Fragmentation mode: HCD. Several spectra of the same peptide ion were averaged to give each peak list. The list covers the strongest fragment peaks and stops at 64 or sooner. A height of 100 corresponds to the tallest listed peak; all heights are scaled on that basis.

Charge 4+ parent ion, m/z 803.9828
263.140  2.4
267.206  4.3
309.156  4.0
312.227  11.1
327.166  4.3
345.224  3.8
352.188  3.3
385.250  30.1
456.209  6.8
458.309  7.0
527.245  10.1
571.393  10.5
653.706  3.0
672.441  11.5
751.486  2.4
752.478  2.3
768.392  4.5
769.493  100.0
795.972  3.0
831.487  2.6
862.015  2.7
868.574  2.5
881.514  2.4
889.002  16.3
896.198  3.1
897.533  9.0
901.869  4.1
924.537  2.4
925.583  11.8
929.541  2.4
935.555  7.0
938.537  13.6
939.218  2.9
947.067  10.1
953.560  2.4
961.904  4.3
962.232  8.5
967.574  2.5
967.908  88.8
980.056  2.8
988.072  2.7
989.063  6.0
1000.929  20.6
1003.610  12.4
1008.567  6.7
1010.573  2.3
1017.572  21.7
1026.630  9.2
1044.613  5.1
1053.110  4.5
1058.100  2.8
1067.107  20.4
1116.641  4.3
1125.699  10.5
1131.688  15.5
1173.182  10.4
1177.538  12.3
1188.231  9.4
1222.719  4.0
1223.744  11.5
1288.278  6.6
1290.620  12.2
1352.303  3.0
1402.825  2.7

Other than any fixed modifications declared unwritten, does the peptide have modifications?
No modification to report.

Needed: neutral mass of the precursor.
M = (m/z − 1.00728) × 4 = 3211.902 Da.

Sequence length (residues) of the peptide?
31 residues long.

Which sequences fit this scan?
VLVPTQEAIQKLVAARLAADVTGVPTLLVAR 99%

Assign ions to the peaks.
345.22 is y3 +VAR | 458.31 is y4 +L | 571.39 is y5 +L | 672.44 is y6 +T | 769.49 is y7 +P | 385.25 is y7(2+) | 925.58 is y9 +GV | 1026.63 is y10 +T | 1125.70 is y11 +V | 862.02 is y17(2+) | 897.53 is y18(2+) +A | 947.07 is y19(2+) +V | 1003.61 is y20(2+) +L | 1131.69 is y22(2+) +QK | 1188.23 is y23(2+) +I | 1223.74 is y24(2+) +A | 1288.28 is y25(2+) +E | 1352.30 is y26(2+) +Q | 901.87 is y26(3+) | 1402.83 is y27(2+) +T | 935.56 is y27(3+) | 967.91 is y28(3+) +P | 1000.93 is y29(3+) +V | 312.23 is b3 +VLV | 1044.61 is b20(2+) | 1173.18 is b23(2+) +VTG | 1222.72 is b24(2+) +V | 881.51 is b26(3+) +PT | 751.49 is y7-H2O | 309.16 is internal PTQ-H2O | 327.17 is internal PTQ | 456.21 is internal PTQE | 527.25 is internal PTQEA | 752.48 is y7-H2O iso1

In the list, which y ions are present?
y3, y4, y5, y6, y7, y9, y10, y11, y17, y18, y19, y20, y22, y23, y24, y25, y26, y27, y28 and y29.